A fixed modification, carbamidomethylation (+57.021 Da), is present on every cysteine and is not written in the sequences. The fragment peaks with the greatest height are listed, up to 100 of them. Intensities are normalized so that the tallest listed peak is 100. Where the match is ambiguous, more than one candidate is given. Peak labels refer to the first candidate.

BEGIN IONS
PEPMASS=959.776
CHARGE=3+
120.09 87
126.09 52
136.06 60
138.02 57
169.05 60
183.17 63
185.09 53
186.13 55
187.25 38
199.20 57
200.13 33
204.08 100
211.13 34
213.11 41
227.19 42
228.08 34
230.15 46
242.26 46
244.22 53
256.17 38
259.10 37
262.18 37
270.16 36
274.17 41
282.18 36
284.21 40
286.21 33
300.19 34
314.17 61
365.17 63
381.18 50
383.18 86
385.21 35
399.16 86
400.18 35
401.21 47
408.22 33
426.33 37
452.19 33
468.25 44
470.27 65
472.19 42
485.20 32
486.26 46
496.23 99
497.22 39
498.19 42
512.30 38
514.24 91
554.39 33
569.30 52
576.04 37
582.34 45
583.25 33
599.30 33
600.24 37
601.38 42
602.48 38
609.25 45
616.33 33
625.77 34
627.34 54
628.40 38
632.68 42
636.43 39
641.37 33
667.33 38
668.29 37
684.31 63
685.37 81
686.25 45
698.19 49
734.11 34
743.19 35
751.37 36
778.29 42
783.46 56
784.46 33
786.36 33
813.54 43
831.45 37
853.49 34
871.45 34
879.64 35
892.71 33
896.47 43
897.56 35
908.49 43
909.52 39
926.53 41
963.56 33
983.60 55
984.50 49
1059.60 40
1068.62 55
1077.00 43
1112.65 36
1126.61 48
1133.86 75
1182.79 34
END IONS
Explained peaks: 262.18 (y2+ +SR); 399.16 (y3+ +H); 498.19 (y4+ +V); 569.30 (y5+ +A); 926.53 (y8+ +LED); 983.60 (y9+ +G); 1112.65 (y10+ +E); 1182.79 (y22++); 213.11 (b2+ +DP); 314.17 (b3+ +T); 401.21 (b4+ +S); 514.24 (b5+ +L); 627.34 (b6+ +L); 783.46 (b8+ +GV); 896.47 (b9+ +L); 185.09 (a2+); 286.21 (a3+); 684.31 (y6+ or b7+); 784.46 (b8+ 13C)
Sequences that fit: {"DPTSLLGVLQAEADS[+79.9663]TSEGLEDAVHSR": "50%", "DPTSLLGVLQAEADST[+79.9663]SEGLEDAVHSR": "25%", "DPTSLLGVLQAEADSTS[+79.9663]EGLEDAVHSR": "25%"}
The fragments leave the site open.
Neutral mass: 2876.306 Da

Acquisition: The sample derives from Homo sapiens. The study tests whether targeted parallel reaction monitoring (PRM) can determine phosphorylation ratios of selected phosphosites (AHNAK, CAMK2D, EIF4B, EGFR) in formalin-fixed paraffin-embedded (FFPE) tissue as well as in fresh frozen (FF) tissue. Normal brain and glioblastoma tissues were processed in parallel as FF and FFPE, with stable isotope labelled peptide spikes and repeated processing and injections to assess reproducibility. Sample conditions: material: fresh frozen brain tissue; clinical group: normal brain. Data acquired on Orbitrap Fusion Lumos. Fragment masses are of low resolution, good to about 0.5 m/z.